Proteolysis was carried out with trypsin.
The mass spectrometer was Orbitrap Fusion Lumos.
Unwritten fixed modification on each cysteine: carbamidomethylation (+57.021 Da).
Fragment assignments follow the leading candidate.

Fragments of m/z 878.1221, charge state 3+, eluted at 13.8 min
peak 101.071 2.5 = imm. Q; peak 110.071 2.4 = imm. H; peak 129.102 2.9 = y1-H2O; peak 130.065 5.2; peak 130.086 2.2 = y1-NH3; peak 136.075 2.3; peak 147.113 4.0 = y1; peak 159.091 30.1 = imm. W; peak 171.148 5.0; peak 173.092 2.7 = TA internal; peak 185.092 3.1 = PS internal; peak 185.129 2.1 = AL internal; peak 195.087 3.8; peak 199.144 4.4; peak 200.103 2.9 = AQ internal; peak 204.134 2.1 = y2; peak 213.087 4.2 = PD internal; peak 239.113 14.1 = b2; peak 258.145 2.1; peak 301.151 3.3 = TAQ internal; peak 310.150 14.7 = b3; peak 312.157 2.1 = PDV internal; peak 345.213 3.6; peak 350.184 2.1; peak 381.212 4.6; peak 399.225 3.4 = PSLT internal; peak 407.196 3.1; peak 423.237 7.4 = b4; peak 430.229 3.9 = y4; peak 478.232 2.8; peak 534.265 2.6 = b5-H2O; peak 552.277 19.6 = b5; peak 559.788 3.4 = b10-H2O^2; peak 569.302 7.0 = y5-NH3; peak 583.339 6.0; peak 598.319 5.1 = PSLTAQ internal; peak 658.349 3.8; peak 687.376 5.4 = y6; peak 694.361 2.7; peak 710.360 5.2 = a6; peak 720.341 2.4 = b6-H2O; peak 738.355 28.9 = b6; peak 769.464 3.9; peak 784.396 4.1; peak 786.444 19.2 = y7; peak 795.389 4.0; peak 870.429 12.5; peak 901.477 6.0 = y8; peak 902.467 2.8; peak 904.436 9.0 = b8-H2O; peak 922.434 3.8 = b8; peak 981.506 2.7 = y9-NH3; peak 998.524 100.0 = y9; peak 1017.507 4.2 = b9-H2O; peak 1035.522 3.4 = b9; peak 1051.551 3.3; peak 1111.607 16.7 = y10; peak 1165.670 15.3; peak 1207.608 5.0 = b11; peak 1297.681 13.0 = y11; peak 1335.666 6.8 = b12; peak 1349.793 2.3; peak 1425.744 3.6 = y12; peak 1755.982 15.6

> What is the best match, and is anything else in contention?
THALEWPSLTAQWLPDVTRPEGK
Confidence in the match: 0.99